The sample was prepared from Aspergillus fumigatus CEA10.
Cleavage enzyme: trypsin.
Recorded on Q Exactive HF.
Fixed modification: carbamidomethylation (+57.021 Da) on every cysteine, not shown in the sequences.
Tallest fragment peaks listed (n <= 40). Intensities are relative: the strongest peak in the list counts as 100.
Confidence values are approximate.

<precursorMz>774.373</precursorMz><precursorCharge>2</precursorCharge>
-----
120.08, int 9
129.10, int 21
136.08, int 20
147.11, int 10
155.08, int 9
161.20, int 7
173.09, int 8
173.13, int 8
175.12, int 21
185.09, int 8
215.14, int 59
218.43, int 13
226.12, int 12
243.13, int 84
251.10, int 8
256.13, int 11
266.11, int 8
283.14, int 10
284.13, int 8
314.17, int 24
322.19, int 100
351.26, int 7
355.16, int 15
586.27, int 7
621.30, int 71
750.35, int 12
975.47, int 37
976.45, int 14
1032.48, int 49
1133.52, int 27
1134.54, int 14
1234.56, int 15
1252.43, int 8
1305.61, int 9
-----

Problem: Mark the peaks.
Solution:
- y1, 175.12
- y2, 322.19
- y5, 621.30
- y6, 750.35
- y9, 1032.48
- y10, 1133.52
- y11, 1234.56
- y12, 1305.61
- b2, 243.13
- b3, 314.17
- a2, 215.14
- internal GP, 155.08
- internal AT, 173.09
- internal PS, 185.09
- internal PQ, 226.12
- internal TGP, 256.13
- internal GPQ, 283.14
- internal PQE, 355.16
- immonium F, 120.08

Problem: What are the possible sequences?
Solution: LEATTGPQEPSDFR
Est. probability: 0.99
Alternative assignments: none in contention

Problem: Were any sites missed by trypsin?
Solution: None.

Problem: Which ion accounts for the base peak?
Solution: The m/z 322.19 peak is y2, meaning the last 2 residues (FR), charge 1+.

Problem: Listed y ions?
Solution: y1, y2, y5, y6, y9, y10, y11 and y12.

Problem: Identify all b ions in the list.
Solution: b2 and b3.